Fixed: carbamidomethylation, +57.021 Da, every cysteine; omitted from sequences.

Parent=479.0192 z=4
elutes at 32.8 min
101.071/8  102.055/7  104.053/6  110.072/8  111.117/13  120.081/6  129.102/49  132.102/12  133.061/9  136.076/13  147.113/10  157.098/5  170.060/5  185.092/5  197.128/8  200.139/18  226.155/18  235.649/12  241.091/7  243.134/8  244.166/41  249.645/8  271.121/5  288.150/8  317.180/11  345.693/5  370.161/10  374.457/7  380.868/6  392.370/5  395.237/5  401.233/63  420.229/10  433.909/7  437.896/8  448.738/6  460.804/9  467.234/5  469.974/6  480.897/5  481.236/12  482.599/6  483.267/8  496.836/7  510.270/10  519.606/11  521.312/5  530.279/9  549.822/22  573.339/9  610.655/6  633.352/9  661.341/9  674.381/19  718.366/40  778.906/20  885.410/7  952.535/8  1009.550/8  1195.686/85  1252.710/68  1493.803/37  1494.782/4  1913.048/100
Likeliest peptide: MRLPYGPGKSRANQIPK, 0.99
Mods: none
Calculated monoisotopic mass: 1912.0465 Da
Precursor mass error: +0.6 ppm
Bond coverage: 10 of 16
From protein: Secretogranin-2 (Scg2, Q03517)
Residues: 466-482
Order taken from the database: M1-R2, K9-Q14
Labelled peaks: 147.113 y1, 244.166 y2, 521.312 y9²⁺, 549.822 y10²⁺, 1195.686 y11, 1252.710 y12, 288.150 b2, 401.233 b3, 249.645 b4²⁺, 661.341 b5, 718.366 b6, 778.906 b14²⁺, 519.606 b14³⁺, 129.102 y1-H2O, 226.155 y2-H2O, 271.121 b2-NH3, 633.352 a5, 1913.048 p, 101.071 imm. Q, 104.053 imm. M, 136.076 imm. Y

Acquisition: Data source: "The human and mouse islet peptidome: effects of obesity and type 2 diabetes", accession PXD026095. The study's record names Homo sapiens and Mus musculus. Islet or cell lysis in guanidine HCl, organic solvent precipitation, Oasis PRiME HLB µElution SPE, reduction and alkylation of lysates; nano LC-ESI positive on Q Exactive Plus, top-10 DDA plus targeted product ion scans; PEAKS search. No protease was added before measurement.